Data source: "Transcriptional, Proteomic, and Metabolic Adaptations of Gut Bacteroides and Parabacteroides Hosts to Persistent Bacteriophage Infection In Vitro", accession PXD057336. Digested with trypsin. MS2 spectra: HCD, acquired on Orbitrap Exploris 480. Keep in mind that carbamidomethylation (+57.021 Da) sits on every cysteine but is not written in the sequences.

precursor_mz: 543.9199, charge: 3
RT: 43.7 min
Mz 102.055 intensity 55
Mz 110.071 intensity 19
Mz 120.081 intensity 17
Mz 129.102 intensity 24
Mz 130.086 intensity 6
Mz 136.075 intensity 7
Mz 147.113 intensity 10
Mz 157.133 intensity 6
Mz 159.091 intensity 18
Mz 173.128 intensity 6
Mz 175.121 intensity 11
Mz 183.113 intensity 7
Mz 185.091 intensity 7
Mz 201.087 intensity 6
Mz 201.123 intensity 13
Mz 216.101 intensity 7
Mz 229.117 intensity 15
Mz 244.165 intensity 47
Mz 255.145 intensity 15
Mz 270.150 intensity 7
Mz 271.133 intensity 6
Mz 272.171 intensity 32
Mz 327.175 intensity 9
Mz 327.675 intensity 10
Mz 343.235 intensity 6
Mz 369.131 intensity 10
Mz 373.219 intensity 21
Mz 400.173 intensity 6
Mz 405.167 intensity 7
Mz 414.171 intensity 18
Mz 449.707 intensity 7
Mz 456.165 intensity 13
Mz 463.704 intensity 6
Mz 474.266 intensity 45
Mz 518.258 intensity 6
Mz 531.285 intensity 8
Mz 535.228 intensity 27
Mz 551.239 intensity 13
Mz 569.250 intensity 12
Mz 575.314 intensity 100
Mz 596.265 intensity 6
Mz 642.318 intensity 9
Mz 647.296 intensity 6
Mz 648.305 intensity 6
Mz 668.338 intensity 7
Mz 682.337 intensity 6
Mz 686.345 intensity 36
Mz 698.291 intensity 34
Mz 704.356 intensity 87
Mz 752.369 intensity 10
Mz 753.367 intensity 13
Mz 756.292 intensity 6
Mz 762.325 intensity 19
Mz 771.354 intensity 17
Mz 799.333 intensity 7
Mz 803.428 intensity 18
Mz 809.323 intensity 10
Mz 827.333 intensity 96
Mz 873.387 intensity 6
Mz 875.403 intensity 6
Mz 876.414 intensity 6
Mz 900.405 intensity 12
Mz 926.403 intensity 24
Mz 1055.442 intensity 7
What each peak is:
- y1 +R, 175.121
- y2 +P, 272.171
- y3 +T, 373.219
- y4 +T, 474.266
- y5 +T, 575.314
- y6 +E, 704.356
- y7 +V, 803.428
- b3 +ACH, 369.131
- b4 +S, 456.165
- b5 +L, 569.250
- b6 +E, 698.291
- b7 +E, 827.333
- b7 2+, 414.171
- b8 +V, 926.403
- b8 2+, 463.704
- b9 +E, 1055.442
- y2-NH3, 255.145
- y6-H2O, 686.345
- y13-NH3 2+, 771.354
- b5-H2O, 551.239
- b7-H2O, 809.323
- b7-H2O 2+, 405.167
- a7, 799.333
- SL-CO internal, 173.128
- SL-H2O internal, 183.113
- SL internal, 201.123
- EV internal, 229.117
- immonium E, 102.055
- immonium H, 110.071
Candidate: ACHSLEEVETTTPR, almost certain, 99%
Molecular formula: C66H108N20O26S
Calculated monoisotopic mass: 1628.7464 Da
Precursor error: -5.2 ppm
Intensity explained: 67%
Measured neutral mass: 1628.738 Da
Probable co-eluting peptide: FGKNYAALDEDQQK (3+), giving y1 147.113, y4 518.258, y5 647.296, b7 752.369, y6 762.325, y7 875.403